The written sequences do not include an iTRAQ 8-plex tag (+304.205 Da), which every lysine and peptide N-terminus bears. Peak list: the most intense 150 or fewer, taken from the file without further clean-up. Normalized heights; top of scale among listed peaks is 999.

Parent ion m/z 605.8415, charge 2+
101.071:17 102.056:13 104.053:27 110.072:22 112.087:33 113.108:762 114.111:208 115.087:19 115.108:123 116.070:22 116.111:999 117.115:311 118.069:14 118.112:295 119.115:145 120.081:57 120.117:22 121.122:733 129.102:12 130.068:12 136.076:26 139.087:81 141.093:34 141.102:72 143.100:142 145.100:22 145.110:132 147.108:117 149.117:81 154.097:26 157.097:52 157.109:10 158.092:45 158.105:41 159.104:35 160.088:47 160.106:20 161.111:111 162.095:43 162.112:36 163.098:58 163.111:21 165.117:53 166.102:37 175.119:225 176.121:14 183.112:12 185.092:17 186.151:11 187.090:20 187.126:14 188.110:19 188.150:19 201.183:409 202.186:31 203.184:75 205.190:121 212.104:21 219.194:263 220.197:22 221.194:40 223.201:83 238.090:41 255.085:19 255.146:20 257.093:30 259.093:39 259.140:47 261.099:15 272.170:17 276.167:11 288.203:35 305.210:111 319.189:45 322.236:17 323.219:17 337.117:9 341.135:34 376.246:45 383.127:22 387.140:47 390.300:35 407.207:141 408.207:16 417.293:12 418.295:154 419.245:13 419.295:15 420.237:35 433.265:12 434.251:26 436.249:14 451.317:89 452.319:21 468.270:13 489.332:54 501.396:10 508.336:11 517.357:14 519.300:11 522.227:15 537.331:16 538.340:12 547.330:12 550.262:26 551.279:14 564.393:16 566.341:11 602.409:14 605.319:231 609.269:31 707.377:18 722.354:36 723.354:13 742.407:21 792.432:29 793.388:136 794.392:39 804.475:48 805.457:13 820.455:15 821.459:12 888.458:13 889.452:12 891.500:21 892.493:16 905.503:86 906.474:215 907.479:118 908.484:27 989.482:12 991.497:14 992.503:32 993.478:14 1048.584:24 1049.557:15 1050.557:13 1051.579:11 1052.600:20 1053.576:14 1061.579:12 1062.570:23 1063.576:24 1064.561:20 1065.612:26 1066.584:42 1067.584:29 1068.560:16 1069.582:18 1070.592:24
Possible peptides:
1) IALSDMTR | 0.99
Elemental formula: C44[13C]7H91N14[15N]O16S
Precursor error: -0.8 ppm
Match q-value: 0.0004
From protein: Selenoprotein M (A0A3Q1FYU1)
Position in protein: 84-91
Organism: Acanthochromis polyacanthus
Explained peaks:
175.119  y1
276.167  y2
407.207  y3
522.227  y4
609.269  y5
722.354  y6
793.388  y7
418.295  b1
489.332  b2
602.409  b3
804.475  b5
157.109  y1-H2O
158.092  y1-NH3
259.140  y2-NH3
390.300  a1
104.053  Imm-M
112.087  Imm-R-NH3
305.210  intact tag
113.108  tag reporter
114.111  tag reporter
115.108  tag reporter
116.111  tag reporter
117.115  tag reporter
118.112  tag reporter
119.115  tag reporter
120.117  tag reporter
121.122  tag reporter
176.121  y1+i
408.207  y3+i
419.295  b1+i
723.354  y6+i
794.392  y7+i

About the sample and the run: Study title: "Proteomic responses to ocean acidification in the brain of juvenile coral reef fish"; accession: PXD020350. Species of origin: Acanthochromis polyacanthus. Proteolytic enzyme: trypsin. Spectrometer: Q Exactive HF.